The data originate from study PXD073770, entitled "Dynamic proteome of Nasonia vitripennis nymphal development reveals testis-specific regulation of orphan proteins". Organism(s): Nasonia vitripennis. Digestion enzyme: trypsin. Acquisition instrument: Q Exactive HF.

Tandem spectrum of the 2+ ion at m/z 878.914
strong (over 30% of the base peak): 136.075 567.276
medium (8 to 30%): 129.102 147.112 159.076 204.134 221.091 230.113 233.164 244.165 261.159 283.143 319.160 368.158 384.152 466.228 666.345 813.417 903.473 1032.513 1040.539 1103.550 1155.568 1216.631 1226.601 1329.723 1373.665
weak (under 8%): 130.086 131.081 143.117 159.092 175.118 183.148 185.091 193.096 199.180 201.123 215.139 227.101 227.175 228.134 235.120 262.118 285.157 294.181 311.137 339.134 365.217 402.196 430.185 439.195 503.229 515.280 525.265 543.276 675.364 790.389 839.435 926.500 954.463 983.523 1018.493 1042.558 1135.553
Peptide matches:
#1 YGYFADGGLFVTFDGK 0.99
Modified residues: none; Formula: C85H113N17O24; Calculated monoisotopic mass: 1755.8144 Da; Intensity explained: 63%; Backbone bonds with an ion: 14 of 15; Protein: Apolipophorins (100120378, A0A7M7G5E8); Protein positions: 2812-2827; Taxon: Nasonia vitripennis
Peak annotations: 129.102: y1-H2O; 130.086: y1-NH3; 136.075: immonium Y; 147.112: y1; 193.096: a2; 201.123: internal VT; 204.134: y2; 221.091: b2; 228.134: internal GGL; 233.164: internal LF-CO; 261.159: internal LF; 283.143: internal YF-CO; 311.137: internal YF; 319.160: y3; 368.158: internal GYF; 384.152: b3; 439.195: internal GYFA; 466.228: y4; 567.276: y5; 666.345: y6; 813.417: y7; 926.500: y8; 983.523: y9; 1040.539: y10; 1155.568: y11; 1226.601: y12; 1373.665: y13